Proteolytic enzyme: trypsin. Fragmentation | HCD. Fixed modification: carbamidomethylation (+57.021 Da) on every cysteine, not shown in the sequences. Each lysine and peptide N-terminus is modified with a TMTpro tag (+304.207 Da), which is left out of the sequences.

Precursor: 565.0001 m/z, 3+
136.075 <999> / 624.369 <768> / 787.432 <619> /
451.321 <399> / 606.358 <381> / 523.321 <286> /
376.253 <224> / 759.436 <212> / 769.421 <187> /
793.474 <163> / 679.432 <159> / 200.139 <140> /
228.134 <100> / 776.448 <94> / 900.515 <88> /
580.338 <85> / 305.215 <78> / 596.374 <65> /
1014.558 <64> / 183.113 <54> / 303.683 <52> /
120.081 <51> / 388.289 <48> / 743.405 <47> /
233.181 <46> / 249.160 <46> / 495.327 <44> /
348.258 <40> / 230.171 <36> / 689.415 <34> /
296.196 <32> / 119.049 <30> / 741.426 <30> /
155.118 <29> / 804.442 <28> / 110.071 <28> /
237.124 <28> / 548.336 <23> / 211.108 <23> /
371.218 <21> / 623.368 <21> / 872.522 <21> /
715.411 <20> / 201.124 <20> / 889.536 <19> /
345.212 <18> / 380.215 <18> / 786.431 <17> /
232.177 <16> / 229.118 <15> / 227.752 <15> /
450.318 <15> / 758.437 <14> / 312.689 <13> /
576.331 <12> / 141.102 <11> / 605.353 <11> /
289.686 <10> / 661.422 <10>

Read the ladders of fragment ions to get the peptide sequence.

The 3+ precursor at m/z 565.0001 corresponds to a neutral mass of 1691.978 Da.

y ions in order from the C-terminus, measured from water plus a proton (19.018):
y1 451.321: +432.303 = K(+304.21)
y3 679.432: +228.111 = a gap that could be D + L/I, or E + V, or M + P
y4 793.474: +114.042 = N
Mass difference, last y ion to MH+: 899.51 = an open gap

b series read N-terminus first; origin at a proton (1.007):
b1 376.253: +375.246 = A with the terminal +304.21
b2 523.321: +147.068 = F
b3 624.369: +101.048 = T
b4 787.432: +163.063 = Y
b5 900.515: +113.083 = L/I
b6 1014.558: +114.043 = N
Last b ion to MH+ minus water: 660.42 = an open gap

Together the steps give AFTYLN(228.111 Da)K, with each open stretch written as its mass. Mass does not tell L from I, so L stands for either.

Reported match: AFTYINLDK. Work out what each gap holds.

228.111 Da is LD, whose residues add up to 228.111.
Whole peptide: calculated 1691.974 Da, measured 1691.978.

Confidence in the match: very strong, 99%
Peak identities: Imm-F (120.08), Imm-Y (136.08), IN-CO internal (200.14), LD-CO internal (201.12), IN internal (228.13), LD internal (229.12), tag ion (305.22), a1 (348.26), b1 (376.25), y1 (451.32), a2 (495.33), b2 (523.32), y2-H2O (548.34), a3 (596.37), b3-H2O (606.36), b3 (624.37), y3-H2O (661.42), y3 (679.43), a4 (759.44), b4-H2O (769.42), y4-NH3 (776.45), b4 (787.43), y4 (793.47), a5 (872.52), y5-NH3 (889.54), b5 (900.52), b6 (1014.56)